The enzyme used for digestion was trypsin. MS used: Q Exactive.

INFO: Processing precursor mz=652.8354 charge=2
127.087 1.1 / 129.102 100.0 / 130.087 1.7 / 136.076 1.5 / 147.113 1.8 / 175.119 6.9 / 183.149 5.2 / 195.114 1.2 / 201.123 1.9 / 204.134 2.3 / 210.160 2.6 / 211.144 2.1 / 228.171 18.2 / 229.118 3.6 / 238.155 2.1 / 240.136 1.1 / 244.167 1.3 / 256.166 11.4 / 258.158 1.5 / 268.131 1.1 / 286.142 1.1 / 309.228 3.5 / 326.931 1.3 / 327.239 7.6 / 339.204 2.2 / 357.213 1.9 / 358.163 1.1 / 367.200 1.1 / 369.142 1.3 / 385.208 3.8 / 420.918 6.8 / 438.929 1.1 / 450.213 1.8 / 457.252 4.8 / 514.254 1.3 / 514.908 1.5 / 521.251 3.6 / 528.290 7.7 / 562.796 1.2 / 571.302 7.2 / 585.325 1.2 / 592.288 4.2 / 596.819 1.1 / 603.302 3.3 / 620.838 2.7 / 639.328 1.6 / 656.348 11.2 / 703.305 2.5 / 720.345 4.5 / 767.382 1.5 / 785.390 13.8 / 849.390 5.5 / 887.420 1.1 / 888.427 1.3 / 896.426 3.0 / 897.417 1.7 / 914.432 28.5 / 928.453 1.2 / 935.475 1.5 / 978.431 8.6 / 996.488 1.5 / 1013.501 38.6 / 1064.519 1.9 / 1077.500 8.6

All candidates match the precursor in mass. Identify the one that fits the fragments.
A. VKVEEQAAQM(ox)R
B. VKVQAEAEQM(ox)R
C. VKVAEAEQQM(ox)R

Final answer: A, VKVEEQAAQM(ox)R. The b and y ions that match come to 12 for A, 7 for B and 7 for C.

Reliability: very high, 99%
Assigned peaks:
mz,ion
1013.501,y9-64
914.432,y8-64
228.171,b2
785.390,y7-64
656.348,y6-64
1077.500,y9
978.431,y8
528.290,y5-64
327.239,b3
571.302,y10-64^2+
175.119,y1
849.390,y7
457.252,y4-64
720.345,y6
592.288,y5
521.251,y4
309.228,b3-18
603.302,y10^2+
620.838,p-64^2+
210.160,b2-18
339.204,int. KVE-18
211.144,b2-17
357.213,int. KVE
450.213,y3
258.158,y2-64
585.325,b5
358.163,int. VEE